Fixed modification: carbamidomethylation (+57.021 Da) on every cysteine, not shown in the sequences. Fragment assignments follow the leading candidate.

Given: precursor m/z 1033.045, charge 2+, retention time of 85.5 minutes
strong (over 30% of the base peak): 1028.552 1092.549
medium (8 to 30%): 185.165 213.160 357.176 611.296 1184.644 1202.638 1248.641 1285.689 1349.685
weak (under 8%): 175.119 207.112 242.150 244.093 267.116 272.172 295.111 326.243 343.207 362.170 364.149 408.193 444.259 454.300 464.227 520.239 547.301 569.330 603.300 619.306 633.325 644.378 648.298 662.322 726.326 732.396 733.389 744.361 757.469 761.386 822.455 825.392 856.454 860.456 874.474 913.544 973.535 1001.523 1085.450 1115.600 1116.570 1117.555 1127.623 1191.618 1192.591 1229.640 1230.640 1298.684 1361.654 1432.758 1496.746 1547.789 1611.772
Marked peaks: y1 175.119, y4 464.227, y5 611.296, y6 726.326, y7 825.392, y10 1092.549, y11 1191.618, y12 1248.641, y13 1349.685, y14 1496.746, y15 1611.772, b2 213.160, b3 326.243, b4 454.300, b5 569.330, b8 874.474, b9 973.535, y5-CH4SO 547.301, y6-CH4SO 662.322, y8-CH4SO 860.456, y10-CH4SO 1028.552, y11-CH4SO 1127.623, y12-CH4SO 1184.644, y12-H2O 1230.640, y13-CH4SO 1285.689, y14-CH4SO 1432.758, y15-CH4SO 1547.789, b8-H2O 856.454, a2 185.165, internal LQ 242.150, internal QD 244.093, internal LQD 357.176, internal VDF 362.170, internal DFT 364.149
First choice: VILQDFTGVPAVVDFAAM[Oxidation]R
Estimated probability: 99%
PTMs: oxidation on M18
Formula: C94H149N23O27S
Matched intensity: 75%
Bonds covered: 13 of 18
Observed mass: 2064.075 Da

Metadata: In terms of species, the sample is from Nasonia vitripennis. Protease used: trypsin. Spectra from Q Exactive HF.